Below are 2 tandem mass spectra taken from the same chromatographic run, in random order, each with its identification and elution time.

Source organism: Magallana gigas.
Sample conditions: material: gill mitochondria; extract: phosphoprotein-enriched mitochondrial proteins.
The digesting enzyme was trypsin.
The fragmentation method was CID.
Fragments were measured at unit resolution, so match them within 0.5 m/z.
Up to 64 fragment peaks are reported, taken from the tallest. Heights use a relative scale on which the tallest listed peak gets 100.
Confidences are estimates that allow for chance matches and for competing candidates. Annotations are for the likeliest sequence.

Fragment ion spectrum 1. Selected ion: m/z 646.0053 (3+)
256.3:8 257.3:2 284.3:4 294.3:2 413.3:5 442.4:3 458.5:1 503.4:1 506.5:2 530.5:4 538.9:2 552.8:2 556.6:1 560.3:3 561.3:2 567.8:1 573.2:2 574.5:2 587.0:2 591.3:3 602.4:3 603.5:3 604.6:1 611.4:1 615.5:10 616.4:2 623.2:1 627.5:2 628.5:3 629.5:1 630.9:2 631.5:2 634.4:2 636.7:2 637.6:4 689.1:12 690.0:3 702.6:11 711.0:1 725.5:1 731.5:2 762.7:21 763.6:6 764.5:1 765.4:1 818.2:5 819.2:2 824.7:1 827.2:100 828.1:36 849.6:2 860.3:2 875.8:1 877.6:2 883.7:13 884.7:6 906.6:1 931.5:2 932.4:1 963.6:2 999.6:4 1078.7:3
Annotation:
m/z 442.4: y4
m/z 602.4: y5
m/z 731.5: y6
m/z 931.5: y8
m/z 587.0: y10^2
m/z 615.5: y11^2
m/z 689.1: y12^2
m/z 762.7: y13^2
m/z 827.2: y14^2
m/z 883.7: y15^2
m/z 284.3: b2
m/z 413.3: b3
m/z 560.3: b4
m/z 849.6: a7
m/z 256.3: a2 or y2-H2O
m/z 561.3: b4+i
m/z 932.4: y8+i
Likeliest peptide: (cam)-ILEFFGLKAEEC(cam)PAVR (85%)
RT (min): 126.4

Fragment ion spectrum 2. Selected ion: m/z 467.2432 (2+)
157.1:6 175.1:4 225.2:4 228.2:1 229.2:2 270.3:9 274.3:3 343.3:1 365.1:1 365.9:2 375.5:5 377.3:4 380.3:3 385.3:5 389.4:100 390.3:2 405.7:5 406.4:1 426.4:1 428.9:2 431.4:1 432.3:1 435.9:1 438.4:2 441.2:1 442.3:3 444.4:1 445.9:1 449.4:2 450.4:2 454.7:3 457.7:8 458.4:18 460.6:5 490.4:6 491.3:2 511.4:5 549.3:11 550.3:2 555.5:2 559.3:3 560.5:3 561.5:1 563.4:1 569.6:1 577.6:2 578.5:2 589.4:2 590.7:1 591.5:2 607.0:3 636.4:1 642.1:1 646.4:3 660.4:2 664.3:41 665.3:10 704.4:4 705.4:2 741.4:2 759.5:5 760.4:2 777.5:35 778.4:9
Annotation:
m/z 175.1: y1
m/z 274.3: y2
m/z 549.3: y4
m/z 664.3: y5
m/z 777.5: y6
m/z 389.4: y6^2
m/z 270.3: b3
m/z 385.3: b4
m/z 559.3: b5
m/z 646.4: y5-H2O
m/z 458.4: precursor-H2O^2
m/z 550.3: y4+i
m/z 665.3: y5+i
m/z 778.4: y6+i
Likeliest peptide: GVIDC(pam)TVR (90%)
RT (min): 44.0